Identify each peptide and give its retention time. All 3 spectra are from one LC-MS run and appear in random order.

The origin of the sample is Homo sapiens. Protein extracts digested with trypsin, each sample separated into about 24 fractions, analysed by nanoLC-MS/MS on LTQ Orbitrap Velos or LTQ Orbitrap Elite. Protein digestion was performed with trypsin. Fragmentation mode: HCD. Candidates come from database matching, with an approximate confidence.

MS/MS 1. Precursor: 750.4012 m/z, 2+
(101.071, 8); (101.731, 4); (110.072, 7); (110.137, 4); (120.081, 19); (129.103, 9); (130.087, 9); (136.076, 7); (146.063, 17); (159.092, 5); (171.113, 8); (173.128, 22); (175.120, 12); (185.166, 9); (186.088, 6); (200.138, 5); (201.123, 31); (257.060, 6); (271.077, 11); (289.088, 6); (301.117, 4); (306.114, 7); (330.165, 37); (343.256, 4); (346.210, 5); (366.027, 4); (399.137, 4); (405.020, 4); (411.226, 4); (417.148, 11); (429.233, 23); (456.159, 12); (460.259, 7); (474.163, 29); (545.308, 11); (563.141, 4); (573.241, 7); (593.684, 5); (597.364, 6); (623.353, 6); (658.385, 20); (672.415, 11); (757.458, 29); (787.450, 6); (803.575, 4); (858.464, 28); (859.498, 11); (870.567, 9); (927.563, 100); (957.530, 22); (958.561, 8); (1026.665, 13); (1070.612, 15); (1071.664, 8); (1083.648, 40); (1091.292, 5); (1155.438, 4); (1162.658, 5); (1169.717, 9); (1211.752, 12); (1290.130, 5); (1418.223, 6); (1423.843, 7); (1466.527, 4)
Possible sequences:
1) (+42.01)-MDQGVGLVLQELR (confidence 0.99)
Assigned peaks: y1 (175.120) | y4 (545.308) | y5 (658.385) | y6 (757.458) | y8 (927.563) | y10 (1083.648) | b2 (289.088) | b3 (417.148) | b4 (474.163) | b5 (573.241) | y11-H2O++ (597.364) | b2-H2O (271.077) | b3-H2O (399.137) | b4-H2O (456.159) | a1 (146.063) | internal GL (171.113) | internal QG (186.088) | internal DQG (301.117) | imm. Q (101.071)
Eluted at 54.0 min

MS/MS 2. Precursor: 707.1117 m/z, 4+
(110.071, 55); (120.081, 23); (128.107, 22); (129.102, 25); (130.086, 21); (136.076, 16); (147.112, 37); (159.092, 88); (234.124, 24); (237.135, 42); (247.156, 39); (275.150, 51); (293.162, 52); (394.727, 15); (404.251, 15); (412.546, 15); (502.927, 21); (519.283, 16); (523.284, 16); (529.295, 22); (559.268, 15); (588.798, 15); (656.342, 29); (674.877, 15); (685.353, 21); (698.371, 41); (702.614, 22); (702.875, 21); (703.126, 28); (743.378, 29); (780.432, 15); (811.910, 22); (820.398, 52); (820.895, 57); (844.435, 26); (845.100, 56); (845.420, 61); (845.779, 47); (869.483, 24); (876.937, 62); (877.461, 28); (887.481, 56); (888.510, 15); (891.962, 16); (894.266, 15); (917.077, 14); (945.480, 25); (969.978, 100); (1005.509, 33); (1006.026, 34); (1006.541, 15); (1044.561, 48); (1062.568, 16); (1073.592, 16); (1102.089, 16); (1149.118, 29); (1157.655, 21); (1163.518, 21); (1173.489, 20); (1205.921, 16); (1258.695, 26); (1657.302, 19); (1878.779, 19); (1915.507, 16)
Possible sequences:
1) (+42.01)-LHHVSSLAWLDEHTLVTTSHDASVK (confidence 0.99)
Assigned peaks: y1 (147.112) | y4 (404.251) | y5 (519.283) | y6 (656.342) | y7 (743.378) | y8 (844.435) | y9 (945.480) | y10 (1044.561) | y12 (1258.695) | y13++ (698.371) | y15++ (820.398) | y16++ (876.937) | y17++ (969.978) | y18++ (1005.509) | y23+++ (845.100) | b2 (293.162) | b4 (529.295) | b8 (887.481) | y1-H2O (129.102) | y1-NH3 (130.086) | b2-H2O (275.150) | b6-H2O (685.353) | b8-H2O (869.483) | a1 (128.107) | precursor-H2O++++ (702.614) | internal HV (237.135) | imm. H (110.071) | imm. W (159.092) | y15++ 13C (820.895)
Eluted at 36.9 min

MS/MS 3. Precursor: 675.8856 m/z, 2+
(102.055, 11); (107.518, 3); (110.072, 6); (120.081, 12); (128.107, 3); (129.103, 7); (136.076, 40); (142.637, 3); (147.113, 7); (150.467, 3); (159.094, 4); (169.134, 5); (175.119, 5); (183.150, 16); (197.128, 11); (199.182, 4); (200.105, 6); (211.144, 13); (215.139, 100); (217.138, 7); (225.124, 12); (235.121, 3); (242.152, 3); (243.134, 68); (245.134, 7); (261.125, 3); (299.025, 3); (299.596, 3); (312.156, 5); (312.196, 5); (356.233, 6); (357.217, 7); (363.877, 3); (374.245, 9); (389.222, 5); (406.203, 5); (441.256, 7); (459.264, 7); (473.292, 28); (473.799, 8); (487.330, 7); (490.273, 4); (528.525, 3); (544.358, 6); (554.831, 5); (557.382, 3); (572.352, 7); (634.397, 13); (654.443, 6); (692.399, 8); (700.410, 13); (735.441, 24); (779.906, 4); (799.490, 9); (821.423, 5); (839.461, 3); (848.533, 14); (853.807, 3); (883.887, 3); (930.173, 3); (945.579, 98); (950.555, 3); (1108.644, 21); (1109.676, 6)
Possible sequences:
1) (+42.01)-SLYPLTFIQVK (confidence 0.99)
Assigned peaks: y1 (147.113) | y3 (374.245) | y4 (487.330) | y5 (634.397) | y6 (735.441) | y7 (848.533) | y8 (945.579) | y8++ (473.292) | y9 (1108.644) | y9++ (554.831) | b2 (243.134) | b3 (406.203) | y1-H2O (129.103) | y3-H2O (356.233) | y3-NH3 (357.217) | b2-H2O (225.124) | a1 (102.055) | a2 (215.139) | internal PL-CO (183.150) | internal PL (211.144) | internal IQ (242.152) | internal YP (261.125) | internal PLT (312.196) | internal FIQ (389.222) | internal PLTF (459.264) | internal TFIQ (490.273) | internal PLTFIQ (700.410) | imm. F (120.081) | imm. Y (136.076)
Eluted at 55.8 min